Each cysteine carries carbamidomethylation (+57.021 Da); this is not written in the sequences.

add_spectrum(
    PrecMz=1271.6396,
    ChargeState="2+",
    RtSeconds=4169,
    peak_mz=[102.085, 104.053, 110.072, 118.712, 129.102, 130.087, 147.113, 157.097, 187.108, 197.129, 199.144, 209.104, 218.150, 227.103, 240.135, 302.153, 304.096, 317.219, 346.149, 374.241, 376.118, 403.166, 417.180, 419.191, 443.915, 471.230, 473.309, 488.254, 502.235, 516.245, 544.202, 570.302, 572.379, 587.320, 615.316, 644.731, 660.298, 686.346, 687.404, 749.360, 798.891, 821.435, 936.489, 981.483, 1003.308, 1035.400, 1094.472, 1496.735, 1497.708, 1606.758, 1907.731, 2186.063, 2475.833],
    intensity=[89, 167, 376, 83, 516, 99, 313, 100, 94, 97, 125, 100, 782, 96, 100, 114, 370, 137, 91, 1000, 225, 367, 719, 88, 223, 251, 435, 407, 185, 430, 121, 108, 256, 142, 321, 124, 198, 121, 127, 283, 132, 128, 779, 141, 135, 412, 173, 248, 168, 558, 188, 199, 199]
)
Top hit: LGMDVVLAHPEGYNVMEDVVGVAK (99%)
Intensity explained: 71%
Bond coverage: 13 of 23
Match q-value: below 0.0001
Precursor neutral mass: 2541.265 Da
Identified fragments:
mz,ion
147.113,y1 +K
218.150,y2 +A
317.219,y3 +V
374.241,y4 +G
473.309,y5 +V
572.379,y6 +V
687.404,y7 +D
1606.758,y15
302.153,b3 +LGM
417.180,b4 +D
516.245,b5 +V
615.316,b6 +V
936.489,b9 +LAH
1496.735,b14
129.102,y1-H2O
130.087,y1-NH3
488.254,a5
587.320,a6
157.097,internal-VG
199.144,internal-VV
209.104,internal-AH
227.103,internal-PE
304.096,internal-GMD
376.118,internal-MED
403.166,internal-GMDV
660.298,internal-PEGYNV
104.053,immonium M
110.072,immonium H

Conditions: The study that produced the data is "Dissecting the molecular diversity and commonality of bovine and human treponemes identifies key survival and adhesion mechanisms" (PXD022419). Conditions of this sample: material: cell pellet. Protein digestion was performed with trypsin. Mass spectrometer used: Q Exactive.